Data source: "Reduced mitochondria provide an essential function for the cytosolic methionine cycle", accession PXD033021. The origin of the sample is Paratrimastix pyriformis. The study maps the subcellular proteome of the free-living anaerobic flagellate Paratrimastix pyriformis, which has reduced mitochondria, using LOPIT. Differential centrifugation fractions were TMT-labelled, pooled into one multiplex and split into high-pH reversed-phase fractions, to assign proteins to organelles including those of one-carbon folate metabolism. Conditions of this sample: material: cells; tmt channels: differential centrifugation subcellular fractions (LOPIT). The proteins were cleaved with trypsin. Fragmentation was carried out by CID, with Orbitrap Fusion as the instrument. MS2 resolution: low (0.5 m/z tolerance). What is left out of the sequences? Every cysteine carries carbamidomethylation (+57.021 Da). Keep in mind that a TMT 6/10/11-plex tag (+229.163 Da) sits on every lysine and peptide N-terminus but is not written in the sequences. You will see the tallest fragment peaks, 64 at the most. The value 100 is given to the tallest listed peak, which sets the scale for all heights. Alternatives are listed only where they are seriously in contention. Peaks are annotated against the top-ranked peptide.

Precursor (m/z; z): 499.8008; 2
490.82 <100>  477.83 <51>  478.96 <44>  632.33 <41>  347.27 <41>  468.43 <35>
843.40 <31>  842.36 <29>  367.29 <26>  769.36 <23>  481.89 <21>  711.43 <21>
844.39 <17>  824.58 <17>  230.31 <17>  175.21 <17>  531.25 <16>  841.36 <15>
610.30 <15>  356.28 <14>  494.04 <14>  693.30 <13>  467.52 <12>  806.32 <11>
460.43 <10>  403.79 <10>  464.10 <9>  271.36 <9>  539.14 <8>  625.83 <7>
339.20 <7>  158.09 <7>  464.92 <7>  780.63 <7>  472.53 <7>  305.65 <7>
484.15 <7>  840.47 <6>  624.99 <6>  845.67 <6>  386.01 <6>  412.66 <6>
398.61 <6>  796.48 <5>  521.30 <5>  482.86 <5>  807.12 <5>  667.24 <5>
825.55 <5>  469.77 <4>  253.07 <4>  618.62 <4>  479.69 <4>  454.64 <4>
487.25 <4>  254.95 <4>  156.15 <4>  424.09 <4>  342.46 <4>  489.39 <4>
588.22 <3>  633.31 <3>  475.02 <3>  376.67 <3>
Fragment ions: [(175.21, "y1"), (460.43, "y4"), (531.25, "y5"), (632.33, "y6"), (367.29, "b1"), (468.43, "b2"), (610.30, "b4"), (711.43, "b5"), (356.28, "b5++"), (824.58, "b6"), (158.09, "y1-NH3"), (271.36, "y2-NH3"), (521.30, "b3-H2O"), (693.30, "b5-H2O"), (339.20, "a1"), (490.82, "precursor-H2O++"), (633.31, "y6 isotope"), (825.55, "b6 isotope")]
Candidate: HTAATLR, probable, 95%
Chemical formula: C40[13C]4H76N13[15N]O12; Calculated mass: 997.5872 Da; Protein match: Alpha-actinin A (PAPYR_10900, A0ABQ8U4V7); Residues: 836-842